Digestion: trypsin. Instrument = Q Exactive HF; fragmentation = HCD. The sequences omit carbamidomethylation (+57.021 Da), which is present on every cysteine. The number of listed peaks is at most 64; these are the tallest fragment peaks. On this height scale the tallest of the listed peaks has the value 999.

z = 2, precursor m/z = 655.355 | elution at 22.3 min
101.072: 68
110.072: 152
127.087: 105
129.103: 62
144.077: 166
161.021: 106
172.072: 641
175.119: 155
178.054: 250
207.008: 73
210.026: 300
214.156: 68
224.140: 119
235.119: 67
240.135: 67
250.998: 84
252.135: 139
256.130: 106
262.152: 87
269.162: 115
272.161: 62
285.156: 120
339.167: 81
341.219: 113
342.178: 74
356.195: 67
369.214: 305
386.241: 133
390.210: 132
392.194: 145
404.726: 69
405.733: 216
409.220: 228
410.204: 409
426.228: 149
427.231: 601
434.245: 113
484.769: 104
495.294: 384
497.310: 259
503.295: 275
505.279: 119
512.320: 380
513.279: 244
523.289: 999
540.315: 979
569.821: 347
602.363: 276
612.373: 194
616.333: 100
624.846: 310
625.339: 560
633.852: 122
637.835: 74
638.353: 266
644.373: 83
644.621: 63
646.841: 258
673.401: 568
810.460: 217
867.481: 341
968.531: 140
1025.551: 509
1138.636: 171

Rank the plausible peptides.
(+43.01)-QLGTGHAVLQSR
Match confidence: probable, 90%

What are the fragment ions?
imm Q (101.072); imm H (110.072); a1 (144.077); b1 (172.072); y1 (175.119); y2 (262.152); int(LGT) (272.161); b2 (285.156); int(VLQ) (341.219); b3 (342.178); y3 (390.210); y7++ (405.733); y8++ (434.245); y9++ (484.769); y4 (503.295); y10++ (513.279); y11++ (569.821); y5 (602.363); p-NH3++ (646.841); y6 (673.401); y7 (810.460); y8 (867.481); y9 (968.531); y10 (1025.551); y11 (1138.636)

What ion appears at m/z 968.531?
m/z 968.531 is due to y9, that is, the last 9 residues (TGHAVLQSR), charge 1+.

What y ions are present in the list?
y1, y2, y3, y4, y5, y6, y7, y8, y9, y10 and y11.